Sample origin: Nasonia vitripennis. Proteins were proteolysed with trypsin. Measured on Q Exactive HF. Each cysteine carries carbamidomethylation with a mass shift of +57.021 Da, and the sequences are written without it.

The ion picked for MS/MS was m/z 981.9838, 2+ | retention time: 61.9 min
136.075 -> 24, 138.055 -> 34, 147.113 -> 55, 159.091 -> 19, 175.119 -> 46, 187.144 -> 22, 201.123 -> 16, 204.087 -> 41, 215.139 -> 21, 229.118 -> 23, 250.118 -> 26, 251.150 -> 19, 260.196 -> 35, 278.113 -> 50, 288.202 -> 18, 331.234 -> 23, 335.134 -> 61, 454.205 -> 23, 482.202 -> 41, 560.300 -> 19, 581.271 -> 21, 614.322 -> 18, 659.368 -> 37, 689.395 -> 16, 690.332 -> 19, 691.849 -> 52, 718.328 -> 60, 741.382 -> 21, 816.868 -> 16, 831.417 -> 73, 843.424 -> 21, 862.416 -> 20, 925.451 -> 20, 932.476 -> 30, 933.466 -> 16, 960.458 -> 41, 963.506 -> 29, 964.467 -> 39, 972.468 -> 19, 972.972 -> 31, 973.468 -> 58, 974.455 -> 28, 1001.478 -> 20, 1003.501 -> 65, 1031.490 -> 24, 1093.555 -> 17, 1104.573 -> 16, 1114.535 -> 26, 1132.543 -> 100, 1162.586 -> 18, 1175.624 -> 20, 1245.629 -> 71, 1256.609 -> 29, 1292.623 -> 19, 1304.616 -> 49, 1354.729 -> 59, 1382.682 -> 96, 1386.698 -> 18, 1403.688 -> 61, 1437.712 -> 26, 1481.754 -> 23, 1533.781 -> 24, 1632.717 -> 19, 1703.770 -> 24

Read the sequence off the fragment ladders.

The 2+ precursor at m/z 981.9838 corresponds to a neutral mass of 1961.953 Da.

y ladder, read from the C-terminal end, beginning with water plus a proton (19.018):
y1 147.113: +128.095 = K
y2 260.196: +113.083 = L/I
y3 331.234: +71.038 = A
y5 560.300: +229.066 = tentatively D + N, order unknown
y6 659.368: +99.068 = V
y? 932.476: +273.108 = tentatively C(+57.02) + L/I, or S + W, order unknown
y? 1003.501: +71.025 = A
y? 1245.629: +242.128 = tentatively E + L/I, or K + N, order unknown
y? 1382.682: +137.053 = H
y? 1481.754: +99.072 = V
Difference between MH+ and the last y ion: 481.21 = an unread stretch

b series | from N-terminus | start H+ (1.007):
b2 278.113: +277.106 = tentatively N + Y, order unknown
b3 335.134: +57.021 = G
b4 482.202: +147.068 = F
b5 581.271: +99.069 = V
b6 718.328: +137.057 = H
b7 831.417: +113.089 = L/I
b8 960.458: +129.041 = E
b9 1031.490: +71.032 = A
b10 1132.543: +101.053 = T
b? 1632.717: +500.174 = an unread stretch
b? 1703.770: +71.053 = A
The gap from the last b ion to the whole peptide (MH+, less water) is 241.18, which corresponds to tentatively K + L/I, order unknown

Across the two ladders, b 1132.543 to the complement of y 659.368: 172.06 = tentatively D + G, order unknown

So far the sequence reads [277.106 Da]GFVHLEAT[172.06 Da]V[229.066 Da]ALK, with masses in place of the unread parts. Read L as L or I.

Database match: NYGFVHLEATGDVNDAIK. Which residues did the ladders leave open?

277.106: NY, 277.106 by calculation
172.06: GD, 172.048 by calculation
229.066: ND, 229.070 by calculation
Whole peptide: calculated 1961.948 Da, measured 1961.953.

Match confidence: 99%
Fragment matches:
y1	147.113
y2	260.196
y3	331.234
y5	560.300
y6	659.368
y9	932.476
y10	1003.501
y12	1245.629
y13	1382.682
y13++	691.849
y14	1481.754
y14++	741.382
y16++	843.424
b2	278.113
b3	335.134
b4	482.202
b5	581.271
b6	718.328
b7	831.417
b8	960.458
b9	1031.490
b10	1132.543
b15	1632.717
b15++	816.868
b16	1703.770
y12-H2O++	614.322
b10-H2O	1114.535
a2	250.118
a4	454.205
a6	690.332
p-H2O++	972.972
p-NH3++	973.468
int. HL	251.150
Imm-Y	136.075